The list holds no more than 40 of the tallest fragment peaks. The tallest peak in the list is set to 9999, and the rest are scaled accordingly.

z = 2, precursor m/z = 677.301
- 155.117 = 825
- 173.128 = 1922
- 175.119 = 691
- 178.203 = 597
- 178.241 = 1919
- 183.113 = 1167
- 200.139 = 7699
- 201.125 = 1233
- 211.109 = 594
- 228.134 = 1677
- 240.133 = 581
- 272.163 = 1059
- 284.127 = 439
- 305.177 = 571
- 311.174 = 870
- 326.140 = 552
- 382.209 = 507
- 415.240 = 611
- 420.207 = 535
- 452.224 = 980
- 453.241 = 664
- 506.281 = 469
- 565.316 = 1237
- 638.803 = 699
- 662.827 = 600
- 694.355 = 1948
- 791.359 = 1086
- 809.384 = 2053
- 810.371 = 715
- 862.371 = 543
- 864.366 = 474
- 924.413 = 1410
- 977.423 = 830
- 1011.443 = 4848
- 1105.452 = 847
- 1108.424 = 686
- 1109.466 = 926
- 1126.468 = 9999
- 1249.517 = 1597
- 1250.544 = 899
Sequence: NLDSDDEINYR
Match confidence: 99%
Chemical formula: C55H84N16O24
Monoisotopic mass: 1352.5844 Da
Intensity explained: 59%
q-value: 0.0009
Measured neutral mass: 1352.587 Da
Fragment assignments:
- 155.117 = 825 ?
- 173.128 = 1922 ?
- 175.119 = 691 y1+
- 178.203 = 597 ?
- 178.241 = 1919 ?
- 183.113 = 1167 ?
- 200.139 = 7699 a2+
- 201.125 = 1233 ?
- 211.109 = 594 b2-NH3+
- 228.134 = 1677 b2+
- 240.133 = 581 ?
- 272.163 = 1059 ?
- 284.127 = 439 ?
- 305.177 = 571 ?
- 311.174 = 870 ?
- 326.140 = 552 b3-NH3+
- 382.209 = 507 ?
- 415.240 = 611 ?
- 420.207 = 535 ?
- 452.224 = 980 y3+
- 453.241 = 664 ?
- 506.281 = 469 ?
- 565.316 = 1237 y4+
- 638.803 = 699 ?
- 662.827 = 600 ?
- 694.355 = 1948 y5+
- 791.359 = 1086 ?
- 809.384 = 2053 y6+
- 810.371 = 715 ?
- 862.371 = 543 ?
- 864.366 = 474 ?
- 924.413 = 1410 y7+
- 977.423 = 830 ?
- 1011.443 = 4848 y8+
- 1105.452 = 847 ?
- 1108.424 = 686 ?
- 1109.466 = 926 ?
- 1126.468 = 9999 y9+
- 1249.517 = 1597 ?
- 1250.544 = 899 ?

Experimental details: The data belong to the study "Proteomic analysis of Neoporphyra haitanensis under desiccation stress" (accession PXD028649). The sample comes from Pyropia haitanensis. Cleavage enzyme: trypsin. The measurements used Orbitrap Fusion Lumos as the mass spectrometer and HCD for fragmentation.